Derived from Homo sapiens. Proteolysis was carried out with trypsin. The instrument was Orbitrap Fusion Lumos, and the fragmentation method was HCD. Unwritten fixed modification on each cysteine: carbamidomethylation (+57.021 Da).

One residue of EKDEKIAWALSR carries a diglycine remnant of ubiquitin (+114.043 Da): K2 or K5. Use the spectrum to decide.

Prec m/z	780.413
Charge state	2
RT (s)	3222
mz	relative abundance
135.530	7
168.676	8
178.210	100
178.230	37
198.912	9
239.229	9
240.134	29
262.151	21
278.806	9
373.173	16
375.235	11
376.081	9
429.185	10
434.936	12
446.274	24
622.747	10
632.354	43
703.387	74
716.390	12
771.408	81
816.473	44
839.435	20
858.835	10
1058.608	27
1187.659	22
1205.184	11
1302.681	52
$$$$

Site assignment: K5 (EKDEK[GG]IAWALSR). There is a fit between y8 at 1058.608, y9 at 1187.659 and y10 at 1302.681 and K5, and none between y8 at 1058.608, y9 at 1187.659 and y10 at 1302.681 and K2.

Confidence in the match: 0.99
Fragment assignments: 240.134 -> b2-18, 262.151 -> y2, 373.173 -> b3, 375.235 -> y3, 446.274 -> y4, 632.354 -> y5, 703.387 -> y6, 771.408 -> prec-18^2, 816.473 -> y7, 839.435 -> b6-18, 1058.608 -> y8, 1187.659 -> y9, 1302.681 -> y10